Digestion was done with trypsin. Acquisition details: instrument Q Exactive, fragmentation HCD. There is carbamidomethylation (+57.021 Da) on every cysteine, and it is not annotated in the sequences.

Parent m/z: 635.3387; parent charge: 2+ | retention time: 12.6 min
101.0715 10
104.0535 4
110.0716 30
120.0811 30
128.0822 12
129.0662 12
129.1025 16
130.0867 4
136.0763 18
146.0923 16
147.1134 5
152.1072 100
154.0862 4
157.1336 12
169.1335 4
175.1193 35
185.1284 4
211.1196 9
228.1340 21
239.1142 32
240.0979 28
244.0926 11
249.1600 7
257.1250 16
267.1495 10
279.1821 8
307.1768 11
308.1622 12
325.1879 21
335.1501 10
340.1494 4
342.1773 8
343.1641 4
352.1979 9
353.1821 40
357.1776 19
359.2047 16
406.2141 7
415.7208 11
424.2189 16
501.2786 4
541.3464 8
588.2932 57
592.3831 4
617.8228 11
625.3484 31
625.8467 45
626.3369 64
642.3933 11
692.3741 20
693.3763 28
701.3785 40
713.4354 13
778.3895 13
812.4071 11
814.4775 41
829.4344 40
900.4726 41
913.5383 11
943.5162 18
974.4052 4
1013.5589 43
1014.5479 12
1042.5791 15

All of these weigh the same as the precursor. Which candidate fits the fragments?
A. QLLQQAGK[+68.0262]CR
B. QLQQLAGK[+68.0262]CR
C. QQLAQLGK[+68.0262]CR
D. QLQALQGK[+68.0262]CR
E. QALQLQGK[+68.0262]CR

The answer is QQLAQLGK[+68.0262]CR, option C. Match counts for b and y ions: 3 for A, 4 for B, 8 for C, 5 for D and 4 for E.

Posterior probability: 0.99
Interpreted peaks:
626.3369 → parent-H2O++
588.2932 → y4+
1013.5589 → y8+
900.4726 → y7+
701.3785 → y5+
353.1821 → b3-NH3+
829.4344 → y6+
175.1193 → y1+
239.1142 → b2-H2O+
240.0979 → b2-NH3+
424.2189 → b4-NH3+
257.1250 → b2+
812.4071 → y6-NH3+
335.1501 → y2+
101.0715 → a1+
352.1979 → b3-H2O+